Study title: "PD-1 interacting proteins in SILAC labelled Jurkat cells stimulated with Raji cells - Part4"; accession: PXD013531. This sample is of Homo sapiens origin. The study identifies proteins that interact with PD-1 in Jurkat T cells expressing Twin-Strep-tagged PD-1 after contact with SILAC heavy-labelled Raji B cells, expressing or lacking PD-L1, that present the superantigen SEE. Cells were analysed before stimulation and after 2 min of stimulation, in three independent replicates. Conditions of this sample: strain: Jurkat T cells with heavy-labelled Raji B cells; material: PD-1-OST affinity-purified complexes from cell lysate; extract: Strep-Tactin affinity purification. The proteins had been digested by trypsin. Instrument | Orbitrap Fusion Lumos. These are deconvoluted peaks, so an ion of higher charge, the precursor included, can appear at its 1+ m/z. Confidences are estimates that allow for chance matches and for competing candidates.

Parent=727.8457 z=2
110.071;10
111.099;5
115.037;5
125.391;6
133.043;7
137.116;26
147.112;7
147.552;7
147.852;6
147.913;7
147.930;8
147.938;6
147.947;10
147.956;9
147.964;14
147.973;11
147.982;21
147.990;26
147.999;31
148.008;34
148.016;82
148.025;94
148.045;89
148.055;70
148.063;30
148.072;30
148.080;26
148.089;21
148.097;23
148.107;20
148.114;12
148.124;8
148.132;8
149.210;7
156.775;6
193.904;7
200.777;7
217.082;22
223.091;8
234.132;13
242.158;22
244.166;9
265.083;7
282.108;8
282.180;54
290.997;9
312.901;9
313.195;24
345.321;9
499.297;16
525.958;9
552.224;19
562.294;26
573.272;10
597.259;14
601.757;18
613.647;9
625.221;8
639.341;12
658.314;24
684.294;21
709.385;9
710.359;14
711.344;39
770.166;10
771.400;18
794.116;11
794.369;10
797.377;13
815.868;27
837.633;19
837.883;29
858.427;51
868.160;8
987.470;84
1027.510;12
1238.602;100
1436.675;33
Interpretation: SEDK[+8.0142]ESLTEDASK[+8.0142]
Confidence: 99%
Elemental formula: C45[13C]12H95N11[15N]4O28; Precursor error: +0.9 ppm; Protein: Fanconi anemia group D2 protein (FANCD2, Q9BXW9); Protein positions: 10-22; Protein's organism: Homo sapiens; Observed mass: 1453.677 Da
Annotation: y1-H2O = 137.116, b2 = 217.082, y2 = 242.158, y3 = 313.195, y10²⁺ = 562.294, b5 = 597.259, y6 = 658.314, b6 = 684.294, y7 = 771.400, b7 = 797.377, y8 = 858.427, y9 = 987.470, y11 = 1238.602